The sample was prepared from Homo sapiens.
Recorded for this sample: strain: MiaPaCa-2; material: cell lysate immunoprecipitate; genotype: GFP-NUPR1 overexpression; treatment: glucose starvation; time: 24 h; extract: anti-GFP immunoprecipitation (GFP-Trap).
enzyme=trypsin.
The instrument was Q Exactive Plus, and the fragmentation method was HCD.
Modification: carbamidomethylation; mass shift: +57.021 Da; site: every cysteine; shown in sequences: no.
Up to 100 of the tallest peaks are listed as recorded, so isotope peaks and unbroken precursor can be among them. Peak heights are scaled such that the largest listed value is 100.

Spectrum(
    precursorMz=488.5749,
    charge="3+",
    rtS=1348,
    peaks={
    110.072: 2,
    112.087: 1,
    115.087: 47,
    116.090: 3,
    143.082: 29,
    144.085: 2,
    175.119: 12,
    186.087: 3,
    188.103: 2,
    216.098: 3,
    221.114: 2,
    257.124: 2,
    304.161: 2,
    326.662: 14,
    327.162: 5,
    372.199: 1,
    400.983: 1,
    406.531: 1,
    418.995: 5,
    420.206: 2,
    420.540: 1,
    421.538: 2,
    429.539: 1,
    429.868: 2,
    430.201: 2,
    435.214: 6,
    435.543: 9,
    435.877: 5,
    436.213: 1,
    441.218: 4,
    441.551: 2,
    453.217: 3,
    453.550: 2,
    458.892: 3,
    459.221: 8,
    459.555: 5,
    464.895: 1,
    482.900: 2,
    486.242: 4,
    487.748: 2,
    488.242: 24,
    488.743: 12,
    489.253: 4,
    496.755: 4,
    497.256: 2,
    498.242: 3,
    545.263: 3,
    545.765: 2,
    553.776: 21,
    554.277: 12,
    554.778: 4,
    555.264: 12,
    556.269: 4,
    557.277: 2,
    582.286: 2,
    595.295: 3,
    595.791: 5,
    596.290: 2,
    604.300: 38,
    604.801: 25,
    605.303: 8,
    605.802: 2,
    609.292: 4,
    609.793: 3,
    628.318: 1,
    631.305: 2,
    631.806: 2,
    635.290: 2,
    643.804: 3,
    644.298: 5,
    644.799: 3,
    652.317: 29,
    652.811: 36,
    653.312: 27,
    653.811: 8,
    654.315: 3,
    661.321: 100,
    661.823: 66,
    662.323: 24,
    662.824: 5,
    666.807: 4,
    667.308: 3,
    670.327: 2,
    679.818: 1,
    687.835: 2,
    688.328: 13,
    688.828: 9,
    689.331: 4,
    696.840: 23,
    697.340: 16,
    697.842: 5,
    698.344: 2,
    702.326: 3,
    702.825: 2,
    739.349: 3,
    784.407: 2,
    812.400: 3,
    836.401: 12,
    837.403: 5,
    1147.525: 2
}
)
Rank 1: AANTNRPSPGGHER, probability 99%
Calculated monoisotopic mass: 1462.7025 Da
Mass error: +0.2 ppm
Matched intensity: 82%
Bonds covered: 13 of 13
Source protein: Nuclear protein 1 (NUPR1, O60356)
Protein positions: 51-64
Organism: Homo sapiens
Measured neutral mass: 1462.703 Da
Cleavage: one end was not made by the enzyme
Ions assigned: 110.072 Imm-H, 112.087 Imm-R-NH3, 115.087 a2, 116.090 a2 iso1, 143.082 b2, 144.085 b2 iso1, 175.119 y1, 186.087 int. AN, 188.103 int. NT-CO, 216.098 int. NT, 221.114 y3^2, 257.124 b3, 304.161 y2, 326.662 y6^2, 327.162 y6^2 iso1, 372.199 int. TNR, 441.218 y3, 464.895 y13^3, 482.900 prec-NH3^3, 486.242 int. NTNR, 496.755 y9^2, 497.256 y9^2 iso1, 498.242 y4, 545.263 y10-NH3^2, 545.765 y10-NH3^2 iso1, 553.776 y10^2, 554.277 y10^2 iso1, 554.778 y10^2 iso2, 555.264 y5, 556.269 y5 iso1, 557.277 y5 iso2, 595.295 y11-H2O^2, 595.791 y11-NH3^2, 596.290 y11-NH3^2 iso1, 604.300 y11^2, 604.801 y11^2 iso1, 605.303 y11^2 iso2, 605.802 y11^2 iso3, 628.318 b6, 635.290 y6-NH3, 652.317 y6, 652.811 y12-NH3^2, 653.312 y12-NH3^2 iso1, 653.811 y12-NH3^2 iso2, 654.315 y12-NH3^2 iso3, 661.321 y12^2, 661.823 y12^2 iso1, 662.323 y12^2 iso2, 662.824 y12^2 iso3, 687.835 y13-H2O^2, 688.328 y13-NH3^2, 688.828 y13-NH3^2 iso1, 689.331 y13-NH3^2 iso2, 696.840 y13^2, 697.340 y13^2 iso1, 697.842 y13^2 iso2, 698.344 y13^2 iso3, 739.349 y7, 784.407 a8, 812.400 b8, 836.401 y8, 837.403 y8 iso1